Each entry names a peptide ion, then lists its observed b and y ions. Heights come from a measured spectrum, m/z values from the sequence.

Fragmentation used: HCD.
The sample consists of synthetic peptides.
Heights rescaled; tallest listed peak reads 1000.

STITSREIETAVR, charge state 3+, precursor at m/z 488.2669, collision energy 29
175.1190  30 (y1) / 189.0870  110 (b2) / 274.1874  10 (y2) / 345.2245  10 (y3) / 446.2722  70 (y4) /
487.2749  20 (y8 2+) / 530.7909  170 (y9 2+) / 575.3148  60 (y5) / 581.3148  960 (y10 2+) / 637.8568  1000 (y11 2+) /
688.3806  70 (y12 2+) / 775.3945  30 (b7) / 817.4414  20 (y7)

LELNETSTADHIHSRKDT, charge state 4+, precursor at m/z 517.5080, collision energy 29
243.1339  510 (b2) / 356.2180  60 (b3) / 363.1874  20 (y3) / 372.1934  20 (y6 2+) / 427.5496  50 (y11 3+) /
428.7354  20 (y7 2+) / 456.5602  50 (y12 3+) / 470.2609  60 (b4) / 490.2428  20 (y13 3+) / 497.2649  160 (y8 2+) /
554.7783  130 (y9 2+) / 571.2713  40 (y15 3+) / 590.2969  280 (y10 2+) / 599.3035  110 (b5) / 606.3206  60 (y5) /
608.9660  80 (y16 3+) / 640.8207  480 (y11 2+) / 651.9802  10 (y17 3+) / 684.3367  1000 (y12 2+) / 734.8606  440 (y13 2+) /
743.3795  110 (y6) / 799.3819  300 (y14 2+) / 856.4033  270 (y15 2+) / 993.5225  30 (y8)

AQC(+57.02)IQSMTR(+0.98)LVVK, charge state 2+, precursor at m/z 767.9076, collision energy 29
147.1128  150 (y1) / 200.1030  680 (b2) / 246.1812  260 (y2) / 345.2496  170 (y3) / 360.1336  950 (b3) /
458.3337  210 (y4) / 473.2177  180 (b4) / 531.8024  30 (y9 2+) / 601.2762  60 (b5) / 615.4188  90 (y5) /
668.3598  150 (y11 2+) / 688.3083  30 (b6) / 716.4665  290 (y6) / 847.5070  260 (y7) / 934.5390  820 (y8) /
1062.5975  1000 (y9) / 1175.6816  420 (y10) / 1190.5657  30 (b10) / 1335.7123  440 (y11)

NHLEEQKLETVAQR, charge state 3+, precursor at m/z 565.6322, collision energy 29
175.1190  140 (y1) / 252.1091  830 (b2) / 365.1932  190 (b3) / 374.2146  250 (y3) / 408.7323  40 (y7 2+) /
472.7798  50 (y8 2+) / 473.2831  270 (y4) / 494.2358  130 (b4) / 496.7616  170 (b8 2+) / 536.8091  50 (y9 2+) /
561.2829  160 (b9 2+) / 574.3307  630 (y5) / 623.2784  260 (b5) / 661.3409  40 (b11 2+) / 665.8517  300 (y11 2+) /
703.3734  1000 (y6) / 722.3937  750 (y12 2+) / 751.3369  240 (b6) / 816.4574  680 (y7) / 879.4319  110 (b7) /
944.5524  60 (y8)

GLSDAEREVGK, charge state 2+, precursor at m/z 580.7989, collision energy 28
147.1128  250 (y1) / 171.1128  480 (b2) / 204.1343  590 (y2) / 258.1448  60 (b3) / 303.2027  240 (y3) /
394.7167  170 (y7 2+) / 452.2302  50 (y8 2+) / 495.7462  1000 (y9 2+) / 552.2882  220 (y10 2+) / 588.3464  90 (y5) /
717.3890  70 (y6) / 788.4261  630 (y7) / 858.3952  330 (b8) / 903.4531  200 (y8) / 957.4636  530 (b9) /
990.4850  920 (y9) / 1014.4850  250 (b10)

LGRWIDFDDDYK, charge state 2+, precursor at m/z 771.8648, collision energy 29
147.1128  250 (y1) / 310.1761  650 (y2) / 327.2139  30 (b3) / 425.2031  110 (y3) / 540.2300  110 (y4) /
617.2804  120 (b10 2+) / 626.3773  40 (b5) / 741.4042  360 (b6) / 802.3254  160 (y6) / 888.4727  50 (b7) /
917.3523  50 (y7) / 1003.4996  260 (b8) / 1118.5265  170 (b9) / 1233.5535  1000 (b10) / 1396.6168  150 (b11)

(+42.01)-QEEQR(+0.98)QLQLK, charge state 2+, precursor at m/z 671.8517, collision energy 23
147.1128  720 (y1) / 260.1969  1000 (y2) / 300.1190  530 (b2) / 388.2554  790 (y3) / 429.1616  400 (b3) /
501.3395  660 (y4) / 557.2202  160 (b4) / 586.8171  540 (y9 2+) / 629.3981  670 (y5) / 786.4832  480 (y6) /
914.5418  450 (y7) / 955.4479  340 (b7) / 1043.5844  560 (y8) / 1172.6270  720 (y9)

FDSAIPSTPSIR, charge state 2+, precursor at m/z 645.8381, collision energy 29
263.1026  60 (b2) / 350.1347  60 (b3) / 379.2138  20 (y7 2+) / 421.1718  130 (b4) / 472.2878  10 (y4) /
534.2559  50 (b5) / 660.3675  10 (y6) / 757.4203  1000 (y7) / 870.5043  60 (y8) / 1028.5735  20 (y10)

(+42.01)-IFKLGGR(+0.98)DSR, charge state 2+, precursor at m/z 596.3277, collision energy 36
175.1190  180 (y1) / 262.1510  1000 (y2) / 303.1703  60 (b2) / 377.1779  110 (y3) / 445.2462  100 (y8 2+) /
544.3494  170 (b4) / 591.2845  80 (y5) / 648.3060  700 (y6) / 761.3900  830 (y7) / 889.4850  180 (y8) /
930.5043  20 (b8) / 1036.5535  70 (y9)

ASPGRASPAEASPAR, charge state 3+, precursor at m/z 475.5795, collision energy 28
159.0764  150 (b2) / 172.1080  60 (y3 2+) / 175.1190  40 (y1) / 215.6241  40 (y4 2+) / 343.2088  150 (y3) /
362.6905  20 (b8 2+) / 399.7089  40 (y8 2+) / 430.2408  200 (y4) / 462.7303  50 (b10 2+) / 469.2518  50 (b5) /
501.2780  250 (y5) / 585.3047  60 (y12 2+) / 627.3209  40 (b7) / 630.3206  170 (y6) / 633.8311  1000 (y13 2+) /
677.3471  20 (y14 2+) / 701.3577  50 (y7) / 724.3737  10 (b8) / 795.4108  40 (b9) / 798.4105  20 (y8) /
924.4534  20 (b10)

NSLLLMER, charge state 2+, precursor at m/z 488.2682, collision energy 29
175.1190  100 (y1) / 202.0822  240 (b2) / 304.1616  50 (y2) / 315.1663  350 (b3) / 428.2504  50 (b4) /
435.2020  290 (y3) / 548.2861  740 (y4) / 661.3702  1000 (y5) / 774.4542  520 (y6) / 861.4863  100 (y7)

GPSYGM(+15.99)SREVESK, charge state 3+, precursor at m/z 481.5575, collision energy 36
147.1128  500 (y1) / 155.0815  650 (b2) / 234.1448  1000 (y2) / 242.1135  220 (b3) / 363.1874  90 (y3) /
417.7194  110 (y7 2+) / 462.2558  90 (y4) / 519.7479  390 (y9 2+) / 601.2795  270 (y10 2+) / 644.7955  300 (y11 2+) /
747.3995  30 (y6) / 834.4316  130 (y7) / 1038.4884  40 (y9)

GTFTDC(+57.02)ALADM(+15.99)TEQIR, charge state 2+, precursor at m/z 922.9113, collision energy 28
175.1190  200 (y1) / 288.2030  120 (y2) / 407.1925  40 (b4) / 416.2616  140 (y3) / 522.2195  30 (b5) /
545.3042  40 (y4) / 646.3519  110 (y5) / 682.2501  30 (b6) / 753.2872  50 (b7) / 793.3873  190 (y6) /
908.4142  480 (y7) / 979.4513  1000 (y8) / 1092.5354  500 (y9) / 1163.5725  280 (y10) / 1323.6031  220 (y11) /
1438.6301  160 (y12) / 1539.6777  60 (y13)

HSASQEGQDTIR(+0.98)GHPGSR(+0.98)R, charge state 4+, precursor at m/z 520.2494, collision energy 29
175.1190  90 (y1) / 225.0982  170 (b2) / 256.1166  90 (b5 2+) / 287.1588  140 (y5 2+) / 296.1353  170 (b3) /
320.6379  320 (b6 2+) / 346.5248  20 (y9 3+) / 349.1486  260 (b7 2+) / 355.6883  30 (y6 2+) / 380.2074  20 (y10 3+) /
383.1674  350 (b4) / 384.1990  250 (y7 2+) / 462.7415  330 (y8 2+) / 476.2576  30 (y4) / 511.2259  960 (b5) /
519.2836  380 (y9 2+) / 521.2152  60 (b10 2+) / 569.8074  530 (y10 2+) / 573.3104  600 (y5) / 627.3209  1000 (y11 2+) /
640.2686  590 (b6) / 691.3502  140 (y12 2+) / 697.2900  310 (b7) / 710.3693  60 (y6) / 719.8609  280 (y13 2+) /
767.3907  460 (y7) / 784.3822  90 (y14 2+) / 825.3486  70 (b8) / 940.3755  60 (b9)